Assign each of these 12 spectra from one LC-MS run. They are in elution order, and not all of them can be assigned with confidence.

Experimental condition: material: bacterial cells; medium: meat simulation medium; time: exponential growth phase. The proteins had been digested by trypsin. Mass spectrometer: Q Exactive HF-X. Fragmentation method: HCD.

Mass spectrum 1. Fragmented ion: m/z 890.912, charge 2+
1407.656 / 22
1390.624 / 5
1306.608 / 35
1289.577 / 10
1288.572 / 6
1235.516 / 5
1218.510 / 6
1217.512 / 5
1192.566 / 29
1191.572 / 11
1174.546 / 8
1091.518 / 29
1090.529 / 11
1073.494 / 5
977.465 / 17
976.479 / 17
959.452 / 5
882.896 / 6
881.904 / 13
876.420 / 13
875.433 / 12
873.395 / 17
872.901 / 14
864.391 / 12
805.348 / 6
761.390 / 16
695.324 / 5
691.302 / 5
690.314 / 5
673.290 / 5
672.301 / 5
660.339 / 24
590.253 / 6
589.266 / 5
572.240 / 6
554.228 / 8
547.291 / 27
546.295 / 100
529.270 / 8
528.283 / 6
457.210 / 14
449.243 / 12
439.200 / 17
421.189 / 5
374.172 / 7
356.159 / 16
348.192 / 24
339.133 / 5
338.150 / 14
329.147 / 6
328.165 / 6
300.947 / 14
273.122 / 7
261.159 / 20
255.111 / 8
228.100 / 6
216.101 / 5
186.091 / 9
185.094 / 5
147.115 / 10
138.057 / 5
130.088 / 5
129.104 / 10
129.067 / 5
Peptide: AGGSTTNTN[Deamidated]TNTNPTSNK - 75%; AGGSTTNTNTN[Deamidated]TNPTSNK - 20%
Taxon: Carnobacterium maltaromaticum
Neutral mass: 1779.809 Da
Fragment assignments for the leading candidate: 129.067 [b2]; 129.104 [y1-H2O]; 130.088 [y1-NH3]; 147.115 [y1]; 186.091 [b3]; 216.101 [int TN]; 255.111 [b4-H2O]; 261.159 [y2]; 273.122 [b4]; 348.192 [y3]; 356.159 [b5-H2O]; 374.172 [b5]; 449.243 [y4]; 457.210 [b6-H2O]; 528.283 [y5-H2O]; 529.270 [y5-NH3]; 546.295 [y5]; 572.240 [b7-NH3]; 589.266 [b7]; 660.339 [y6]; 672.301 [b8-H2O]; 673.290 [b8-NH3]; 690.314 [b8]; 695.324 [y13-H2O++]; 761.390 [y7]; 805.348 [b9]; 875.433 [y8]; 881.904 [precursor-H2O++]; 959.452 [y9-NH3]; 976.479 [y9]; 1073.494 [y10-H2O]; 1091.518 [y10]; 1174.546 [y11-H2O]; 1192.566 [y11]; 1217.512 [b13-H2O]; 1218.510 [b13-NH3]; 1235.516 [b13]; 1289.577 [y12-NH3]; 1306.608 [y12]; 1390.624 [y13-NH3]; 1407.656 [y13]

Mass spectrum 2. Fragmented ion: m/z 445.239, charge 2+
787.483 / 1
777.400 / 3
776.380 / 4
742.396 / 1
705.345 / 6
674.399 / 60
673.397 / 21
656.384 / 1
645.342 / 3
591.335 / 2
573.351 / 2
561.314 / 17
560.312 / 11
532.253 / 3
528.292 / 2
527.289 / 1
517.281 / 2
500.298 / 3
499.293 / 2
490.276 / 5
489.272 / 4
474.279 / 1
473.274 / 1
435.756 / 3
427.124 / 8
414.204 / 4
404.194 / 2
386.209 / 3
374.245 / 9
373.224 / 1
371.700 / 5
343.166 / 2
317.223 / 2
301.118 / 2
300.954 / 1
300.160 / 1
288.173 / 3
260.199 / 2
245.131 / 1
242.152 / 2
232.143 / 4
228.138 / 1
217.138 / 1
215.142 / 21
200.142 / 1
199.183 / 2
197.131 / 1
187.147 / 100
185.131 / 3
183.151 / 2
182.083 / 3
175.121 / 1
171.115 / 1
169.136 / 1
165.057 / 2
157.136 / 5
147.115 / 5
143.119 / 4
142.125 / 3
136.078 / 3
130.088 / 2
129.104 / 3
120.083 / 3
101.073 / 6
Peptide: IAGMGLDGR - 75%; other - 25%
Neutral mass: 888.463 Da
Fragment assignments: 157.136 [a2]; 175.121 [y1]; 185.131 [b2]; 232.143 [y2]; 242.152 [b3]; 517.281 [y5]; 705.345 [y7]; 776.380 [y8]

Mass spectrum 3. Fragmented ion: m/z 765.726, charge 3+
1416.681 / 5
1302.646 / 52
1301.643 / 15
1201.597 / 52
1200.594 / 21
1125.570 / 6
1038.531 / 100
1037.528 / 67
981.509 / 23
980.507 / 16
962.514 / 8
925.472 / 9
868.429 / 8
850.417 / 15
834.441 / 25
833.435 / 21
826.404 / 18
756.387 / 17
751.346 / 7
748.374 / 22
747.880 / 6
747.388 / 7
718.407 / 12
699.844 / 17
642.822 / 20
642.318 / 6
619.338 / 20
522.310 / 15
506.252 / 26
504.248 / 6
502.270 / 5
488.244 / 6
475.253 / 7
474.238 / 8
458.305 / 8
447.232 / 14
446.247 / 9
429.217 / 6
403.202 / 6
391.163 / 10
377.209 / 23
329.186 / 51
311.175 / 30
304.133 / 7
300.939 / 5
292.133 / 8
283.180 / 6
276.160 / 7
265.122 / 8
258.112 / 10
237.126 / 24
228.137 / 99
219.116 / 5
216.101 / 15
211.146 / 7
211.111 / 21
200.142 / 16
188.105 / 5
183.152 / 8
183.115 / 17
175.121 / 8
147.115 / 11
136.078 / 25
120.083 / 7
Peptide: DSHTGALSVPIYQVSTYAQEK at M+1 - 80%; other - 20%
Neutral mass: 2294.156 Da (M+1 peak)
Fragment assignments: 136.078 [immonium Y]; 147.115 [y1]; 276.160 [y2]; 474.238 [b10-H2O++]; 475.253 [y4]; 751.346 [b8-H2O]; 826.404 [y7]; 850.417 [b9-H2O]; 868.429 [b9]; 925.472 [y8]

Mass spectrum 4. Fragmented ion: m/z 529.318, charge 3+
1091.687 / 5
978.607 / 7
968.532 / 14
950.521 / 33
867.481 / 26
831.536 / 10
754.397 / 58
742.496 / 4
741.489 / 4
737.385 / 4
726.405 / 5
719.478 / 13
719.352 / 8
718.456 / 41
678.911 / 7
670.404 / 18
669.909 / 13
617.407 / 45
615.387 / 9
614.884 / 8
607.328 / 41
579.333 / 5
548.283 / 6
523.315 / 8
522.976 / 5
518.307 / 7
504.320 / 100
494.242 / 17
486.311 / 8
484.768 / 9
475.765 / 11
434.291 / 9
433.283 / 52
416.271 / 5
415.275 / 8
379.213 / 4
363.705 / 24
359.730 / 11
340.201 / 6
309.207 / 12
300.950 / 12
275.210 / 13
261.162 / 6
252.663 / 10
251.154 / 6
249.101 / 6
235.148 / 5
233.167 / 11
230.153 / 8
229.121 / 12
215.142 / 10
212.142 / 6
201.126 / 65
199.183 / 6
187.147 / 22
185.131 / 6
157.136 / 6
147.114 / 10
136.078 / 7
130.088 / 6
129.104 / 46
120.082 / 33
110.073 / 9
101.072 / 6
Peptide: DIQHLFLTLAGTKK at M+1 - 99%
PTMs: none
Taxon: Carnobacterium maltaromaticum
Neutral mass: 1584.932 Da (M+1 peak)
Fragment assignments: 101.072 [immonium Q]; 110.073 [immonium H]; 120.082 [immonium F]; 129.104 [y1-H2O]; 130.088 [y1-NH3]; 147.114 [y1]; 157.136 [int LA-CO]; 185.131 [int LA]; 187.147 [int LT-CO]; 201.126 [a2]; 212.142 [int TK-H2O]; 215.142 [int LT]; 229.121 [b2]; 230.153 [int TK]; 233.167 [int LF-CO]; 251.154 [int HL]; 252.663 [y5++]; 261.162 [int LF]; 275.210 [y2]; 309.207 [y6++]; 359.730 [y7++]; 379.213 [int IQH]; 415.275 [y4-H2O]; 416.271 [y8++]; 433.283 [y4]; 475.765 [b8-H2O++]; 484.768 [b8++]; 486.311 [y5-H2O]; 494.242 [b4]; 504.320 [y5]; 522.976 [precursor-H2O+++]; 523.315 [precursor-H2O+++ M+1]; 579.333 [a5]; 607.328 [b5]; 614.884 [y11++]; 615.387 [y11++ M+1]; 617.407 [y6]; 669.909 [y12-H2O++]; 670.404 [y12-NH3++]; 678.911 [y12++]; 718.456 [y7]; 726.405 [a6]; 754.397 [b6]; 831.536 [y8]; 867.481 [b7]; 950.521 [b8-H2O]; 968.532 [b8]; 978.607 [y9]; 1091.687 [y10]

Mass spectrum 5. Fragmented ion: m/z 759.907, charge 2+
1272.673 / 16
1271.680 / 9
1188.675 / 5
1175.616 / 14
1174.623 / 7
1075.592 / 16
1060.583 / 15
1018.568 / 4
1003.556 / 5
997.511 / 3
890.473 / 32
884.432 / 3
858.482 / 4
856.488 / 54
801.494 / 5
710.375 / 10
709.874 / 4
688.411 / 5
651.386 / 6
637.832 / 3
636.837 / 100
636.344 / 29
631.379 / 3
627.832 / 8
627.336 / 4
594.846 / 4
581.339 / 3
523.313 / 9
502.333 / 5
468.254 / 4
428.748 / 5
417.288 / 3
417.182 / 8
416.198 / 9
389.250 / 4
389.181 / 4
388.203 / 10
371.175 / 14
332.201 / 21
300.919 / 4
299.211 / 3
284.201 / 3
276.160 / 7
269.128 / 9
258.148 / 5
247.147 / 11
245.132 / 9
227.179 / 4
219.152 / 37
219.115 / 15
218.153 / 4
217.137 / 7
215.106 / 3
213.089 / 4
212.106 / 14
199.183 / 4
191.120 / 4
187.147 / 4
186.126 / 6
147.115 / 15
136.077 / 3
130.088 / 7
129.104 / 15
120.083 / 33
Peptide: VFPN[Deamidated]GFPQELLEK - 98%
PTMs: deamidation on N4
Taxon: Carnobacterium maltaromaticum
Neutral mass: 1517.799 Da
Fragment assignments: 120.083 [immonium F]; 129.104 [y1-H2O]; 130.088 [y1-NH3]; 147.115 [y1]; 199.183 [int LL-CO]; 213.089 [int PN[Deamidated]]; 217.137 [int FP-CO]; 219.152 [a2]; 227.179 [int LL]; 245.132 [int FP]; 247.147 [b2]; 258.148 [y2-H2O]; 276.160 [y2]; 389.250 [y3]; 417.182 [int FPN[Deamidated]G]; 428.748 [y7++]; 468.254 [int PQEL]; 502.333 [y4]; 581.339 [int PQELL]; 627.832 [y11-H2O++]; 631.379 [y5]; 636.837 [y11++]; 710.375 [y12++]; 856.488 [y7]; 1003.556 [y8]; 1060.583 [y9]; 1175.616 [y10]; 1272.673 [y11]

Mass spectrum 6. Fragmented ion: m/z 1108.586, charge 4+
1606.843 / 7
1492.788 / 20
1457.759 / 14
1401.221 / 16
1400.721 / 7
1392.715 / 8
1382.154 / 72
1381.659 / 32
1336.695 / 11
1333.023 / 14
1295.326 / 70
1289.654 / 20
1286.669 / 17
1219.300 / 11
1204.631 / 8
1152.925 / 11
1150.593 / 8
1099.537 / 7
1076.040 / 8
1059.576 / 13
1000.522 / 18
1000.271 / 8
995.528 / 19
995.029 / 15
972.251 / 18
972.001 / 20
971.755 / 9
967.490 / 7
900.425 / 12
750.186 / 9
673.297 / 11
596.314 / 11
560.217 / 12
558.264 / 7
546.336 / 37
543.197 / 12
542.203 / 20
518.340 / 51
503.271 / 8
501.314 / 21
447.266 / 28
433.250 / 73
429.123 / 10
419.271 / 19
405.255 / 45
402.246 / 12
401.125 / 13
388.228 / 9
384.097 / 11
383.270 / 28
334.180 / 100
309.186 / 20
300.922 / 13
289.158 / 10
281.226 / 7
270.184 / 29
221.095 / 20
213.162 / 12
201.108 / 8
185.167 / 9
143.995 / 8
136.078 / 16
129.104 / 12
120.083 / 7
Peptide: YGLVLPMSLEDNIALQTYYQKPLSSHGFLNQQAINTYAK at M+2 - 65%; YGLVLPMSLEDN[Deamidated]IALQTYYQKPLSSHGFLNQQAINTYAK at M+1 - 15%; other - 20%
Taxon: Carnobacterium maltaromaticum
Neutral mass: 4430.315 Da (M+2 peak)
Fragment assignments for the leading candidate: 120.083 [immonium F]; 129.104 [y1-H2O]; 136.078 [immonium Y]; 221.095 [b2]; 270.184 [int GLV]; 334.180 [b3]; 383.270 [int GLVL]; 405.255 [a4]; 433.250 [b4]; 503.271 [int FLNQ]; 518.340 [a5]; 546.336 [b5]; 558.264 [int PMSLE]; 596.314 [y5]; 673.297 [int PMSLED]; 995.029 [y18++]; 995.528 [y26+++]; 1150.593 [y10]; 1204.631 [y21++]; 1219.300 [y32+++]; 1295.326 [y34+++]; 1333.023 [y35+++]; 1336.695 [y23++]; 1400.721 [y24++]; 1401.221 [y24++ M+1]; 1492.788 [y26++]

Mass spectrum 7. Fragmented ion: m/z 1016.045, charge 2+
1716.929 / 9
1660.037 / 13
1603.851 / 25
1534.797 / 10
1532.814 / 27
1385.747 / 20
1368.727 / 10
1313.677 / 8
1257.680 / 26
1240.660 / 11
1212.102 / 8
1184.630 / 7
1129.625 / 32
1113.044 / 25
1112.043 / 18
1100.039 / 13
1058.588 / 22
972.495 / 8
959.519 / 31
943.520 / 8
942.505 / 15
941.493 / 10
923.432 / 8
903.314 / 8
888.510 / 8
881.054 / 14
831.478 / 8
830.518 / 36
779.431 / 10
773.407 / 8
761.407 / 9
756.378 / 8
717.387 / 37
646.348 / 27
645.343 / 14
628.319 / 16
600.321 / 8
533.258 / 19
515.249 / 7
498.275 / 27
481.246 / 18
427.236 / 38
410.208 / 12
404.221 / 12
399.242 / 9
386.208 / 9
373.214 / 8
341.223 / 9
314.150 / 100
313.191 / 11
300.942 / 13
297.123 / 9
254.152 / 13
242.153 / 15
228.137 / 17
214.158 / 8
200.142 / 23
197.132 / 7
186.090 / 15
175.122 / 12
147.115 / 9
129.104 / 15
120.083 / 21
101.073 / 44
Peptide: NAQLAFQQAVEIALEQEK at M+1 - 99%
PTMs: none
Taxon: Carnobacterium maltaromaticum
Neutral mass: 2030.075 Da (M+1 peak)
Fragment assignments: 101.073 [immonium Q]; 120.083 [immonium F]; 129.104 [y1-H2O]; 147.115 [y1]; 186.090 [b2]; 214.158 [int QL-CO]; 242.153 [int QL]; 297.123 [b3-NH3]; 313.191 [int AQL]; 314.150 [b3]; 386.208 [y3-H2O]; 399.242 [a4]; 404.221 [y3]; 410.208 [b4-NH3]; 427.236 [b4]; 481.246 [b5-NH3]; 498.275 [b5]; 515.249 [y4-H2O]; 533.258 [y4]; 628.319 [b6-NH3]; 645.343 [b6]; 646.348 [y5]; 717.387 [y6]; 756.378 [b7-NH3]; 773.407 [b7]; 959.519 [y8]; 972.495 [b9]; 1058.588 [y9]; 1129.625 [y10]; 1240.660 [y11-NH3]; 1257.680 [y11]; 1368.727 [y12-NH3]; 1385.747 [y12]; 1532.814 [y13]; 1603.851 [y14]; 1716.929 [y15]

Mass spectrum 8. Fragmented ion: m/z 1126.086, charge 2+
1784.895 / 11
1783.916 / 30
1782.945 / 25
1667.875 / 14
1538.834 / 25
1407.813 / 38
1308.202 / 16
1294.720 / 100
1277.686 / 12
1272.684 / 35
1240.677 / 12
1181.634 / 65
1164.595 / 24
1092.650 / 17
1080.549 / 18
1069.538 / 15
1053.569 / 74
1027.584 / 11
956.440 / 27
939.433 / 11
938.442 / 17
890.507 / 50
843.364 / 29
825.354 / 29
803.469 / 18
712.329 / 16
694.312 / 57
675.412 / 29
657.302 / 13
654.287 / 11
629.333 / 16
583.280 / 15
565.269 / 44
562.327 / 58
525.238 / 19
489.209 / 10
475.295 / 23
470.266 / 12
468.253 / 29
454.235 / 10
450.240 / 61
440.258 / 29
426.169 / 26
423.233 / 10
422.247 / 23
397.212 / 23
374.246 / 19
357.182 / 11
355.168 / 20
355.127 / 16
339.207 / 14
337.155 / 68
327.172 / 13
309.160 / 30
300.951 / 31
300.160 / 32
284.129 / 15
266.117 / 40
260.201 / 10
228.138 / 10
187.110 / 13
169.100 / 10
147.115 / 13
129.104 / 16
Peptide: EGPALDEMILQYSQLSTNIK at M+1 - 99%
PTMs: none
Taxon: Carnobacterium maltaromaticum
Neutral mass: 2250.157 Da (M+1 peak)
Fragment assignments: 129.104 [y1-H2O]; 147.115 [y1]; 169.100 [int PA]; 228.138 [int NI]; 260.201 [y2]; 266.117 [b3-H2O]; 284.129 [b3]; 300.160 [int ALD]; 327.172 [a4]; 337.155 [b4-H2O]; 339.207 [int GPAL]; 355.168 [b4]; 374.246 [y3]; 397.212 [int PALD]; 440.258 [a5]; 450.240 [b5-H2O]; 468.253 [b5]; 475.295 [y4]; 489.209 [int LDEM]; 562.327 [y5]; 565.269 [b6-H2O]; 583.280 [b6]; 657.302 [int PALDEM]; 675.412 [y6]; 694.312 [b7-H2O]; 712.329 [b7]; 803.469 [y7]; 825.354 [b8-H2O]; 843.364 [b8]; 890.507 [y8]; 938.442 [b9-H2O]; 1053.569 [y9]; 1069.538 [b10]; 1164.595 [y10-NH3]; 1181.634 [y10]; 1277.686 [y11-NH3]; 1294.720 [y11]; 1407.813 [y12]; 1538.834 [y13]; 1667.875 [y14]

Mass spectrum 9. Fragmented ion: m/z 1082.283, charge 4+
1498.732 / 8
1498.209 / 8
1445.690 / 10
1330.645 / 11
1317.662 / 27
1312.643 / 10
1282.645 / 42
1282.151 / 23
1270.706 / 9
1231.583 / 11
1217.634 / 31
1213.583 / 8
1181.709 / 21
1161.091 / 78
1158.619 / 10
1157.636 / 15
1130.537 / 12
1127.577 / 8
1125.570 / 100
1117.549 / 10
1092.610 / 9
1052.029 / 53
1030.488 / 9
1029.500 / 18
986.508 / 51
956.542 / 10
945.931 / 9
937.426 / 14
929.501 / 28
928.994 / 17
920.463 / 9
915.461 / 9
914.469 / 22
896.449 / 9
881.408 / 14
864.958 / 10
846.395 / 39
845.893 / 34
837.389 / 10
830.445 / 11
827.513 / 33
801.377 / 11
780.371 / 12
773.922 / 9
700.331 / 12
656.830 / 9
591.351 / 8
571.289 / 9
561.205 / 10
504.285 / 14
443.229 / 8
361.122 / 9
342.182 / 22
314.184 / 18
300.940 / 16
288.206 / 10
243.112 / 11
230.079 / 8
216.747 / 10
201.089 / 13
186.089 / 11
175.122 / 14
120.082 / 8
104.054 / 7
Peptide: GQGVTQETLDTTVDNMAELAFMDQC[Carbamidomethyl]TTANPKEPLISELR at M+2 - 99%
PTMs: carbamidomethylation on C25
Taxon: Carnobacterium maltaromaticum
Neutral mass: 4325.103 Da (M+2 peak)
Fragment assignments: 104.054 [immonium M]; 120.082 [immonium F]; 175.122 [y1]; 186.089 [b2]; 201.089 [int AE]; 230.079 [int DN]; 243.112 [b3]; 288.206 [y2]; 314.184 [a4]; 342.182 [b4]; 361.122 [int DNM]; 443.229 [b5]; 504.285 [y4]; 571.289 [b6]; 591.351 [y10++]; 700.331 [b7]; 801.377 [b8]; 827.513 [y7]; 864.958 [y15++]; 896.449 [b9-H2O]; 914.469 [b9]; 920.463 [y16-NH3++]; 928.994 [y16++]; 929.501 [y16++ M+1]; 956.542 [y8]; 986.508 [y17++]; 1029.500 [b10]; 1052.029 [y18++]; 1125.570 [y19++]; 1130.537 [b11]; 1161.091 [y20++]; 1181.709 [y10]; 1213.583 [b12-H2O]; 1217.634 [y21++]; 1231.583 [b12]; 1282.151 [y22++]; 1282.645 [y22++ M+1]; 1312.643 [b13-H2O]; 1317.662 [y23++]; 1330.645 [b13]; 1445.690 [b14]

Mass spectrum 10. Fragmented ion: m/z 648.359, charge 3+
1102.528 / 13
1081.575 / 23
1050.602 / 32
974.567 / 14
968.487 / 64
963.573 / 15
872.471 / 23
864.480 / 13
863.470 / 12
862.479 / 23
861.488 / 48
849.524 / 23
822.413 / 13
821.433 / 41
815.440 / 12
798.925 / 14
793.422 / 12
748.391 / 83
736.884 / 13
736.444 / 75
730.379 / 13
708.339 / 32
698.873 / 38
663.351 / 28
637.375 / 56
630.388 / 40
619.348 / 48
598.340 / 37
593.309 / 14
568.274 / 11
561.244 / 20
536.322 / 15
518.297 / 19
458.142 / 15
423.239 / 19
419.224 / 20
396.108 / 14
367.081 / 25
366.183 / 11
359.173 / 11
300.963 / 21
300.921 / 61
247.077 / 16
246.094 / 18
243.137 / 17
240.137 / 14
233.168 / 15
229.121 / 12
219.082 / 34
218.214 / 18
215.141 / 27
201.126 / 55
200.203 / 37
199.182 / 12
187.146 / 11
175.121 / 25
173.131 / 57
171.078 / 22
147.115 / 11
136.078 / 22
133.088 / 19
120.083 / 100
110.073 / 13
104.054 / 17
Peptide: DLHLNDIFLIETTIER at M+1 - 99%
PTMs: none
Taxon: Carnobacterium maltaromaticum
Neutral mass: 1942.055 Da (M+1 peak)
Fragment assignments: 110.073 [immonium H]; 120.083 [immonium F]; 175.121 [y1]; 201.126 [a2]; 229.121 [b2]; 240.137 [b4++]; 366.183 [b3]; 518.297 [y4]; 593.309 [b5]; 619.348 [y5]; 708.339 [b6]; 730.379 [y6-H2O]; 748.391 [y6]; 821.433 [b7]; 861.488 [y7]; 968.487 [b8]; 974.567 [y8]; 1081.575 [b9]

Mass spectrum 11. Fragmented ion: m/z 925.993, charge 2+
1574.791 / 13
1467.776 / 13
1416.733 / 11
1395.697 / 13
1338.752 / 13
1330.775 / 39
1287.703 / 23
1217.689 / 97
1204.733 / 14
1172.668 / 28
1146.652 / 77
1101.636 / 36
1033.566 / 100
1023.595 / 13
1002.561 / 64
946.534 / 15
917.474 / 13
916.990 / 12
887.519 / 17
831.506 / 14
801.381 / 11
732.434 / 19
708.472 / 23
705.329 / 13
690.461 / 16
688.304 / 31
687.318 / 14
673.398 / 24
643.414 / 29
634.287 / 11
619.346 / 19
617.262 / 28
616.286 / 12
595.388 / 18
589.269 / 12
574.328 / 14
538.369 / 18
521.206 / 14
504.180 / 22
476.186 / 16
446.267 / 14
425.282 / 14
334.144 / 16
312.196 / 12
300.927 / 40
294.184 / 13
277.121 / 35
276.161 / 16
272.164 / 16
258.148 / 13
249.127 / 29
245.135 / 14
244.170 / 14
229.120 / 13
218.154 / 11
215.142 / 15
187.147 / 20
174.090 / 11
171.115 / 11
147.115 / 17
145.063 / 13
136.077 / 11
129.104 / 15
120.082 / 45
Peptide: NSN[Deamidated]GFLAISDVLNSSIAK - 95%
PTMs: deamidation on N3
Taxon: Carnobacterium maltaromaticum
Neutral mass: 1849.971 Da
Fragment assignments: 120.082 [immonium F]; 129.104 [y1-H2O]; 147.115 [y1]; 174.090 [a2]; 218.154 [y2]; 272.164 [int AIS]; 504.180 [b5-NH3]; 521.206 [b5]; 616.286 [b6-H2O]; 617.262 [b6-NH3]; 619.346 [y6]; 634.287 [b6]; 687.318 [b7-H2O]; 688.304 [b7-NH3]; 705.329 [b7]; 732.434 [y7]; 801.381 [b8-NH3]; 831.506 [y8]; 916.990 [precursor-H2O++]; 917.474 [precursor-NH3++]; 946.534 [y9]; 1033.566 [y10]; 1146.652 [y11]; 1217.689 [y12]; 1330.775 [y13]

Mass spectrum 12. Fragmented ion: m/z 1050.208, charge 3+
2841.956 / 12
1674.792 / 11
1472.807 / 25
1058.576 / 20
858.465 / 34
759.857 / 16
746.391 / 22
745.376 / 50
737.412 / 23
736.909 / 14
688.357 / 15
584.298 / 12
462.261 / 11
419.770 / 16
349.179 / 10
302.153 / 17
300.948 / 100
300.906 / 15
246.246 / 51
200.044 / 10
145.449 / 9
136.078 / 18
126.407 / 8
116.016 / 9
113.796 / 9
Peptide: GVPGGQMINTAEIENYPGFLSILGPELSDK at M+2 - 40%; GVPGGQMINTAEIEN[Deamidated]YPGFLSILGPELSDK at M+1 - 10%; GVPGGQMIN[Deamidated]TAEIENYPGFLSILGPELSDK at M+1 - 10%; other - 40%
Neutral mass: 3147.602 Da (M+2 peak)
Fragment assignments for the leading candidate: 136.078 [immonium Y]; 302.153 [int PGF]; 349.179 [y3]; 462.261 [y4]; 688.357 [y6]; 736.909 [y14++]; 737.412 [y14++ M+1]; 745.376 [y7]; 858.465 [y8]; 1058.576 [y10]; 1472.807 [y14]; 1674.792 [b16]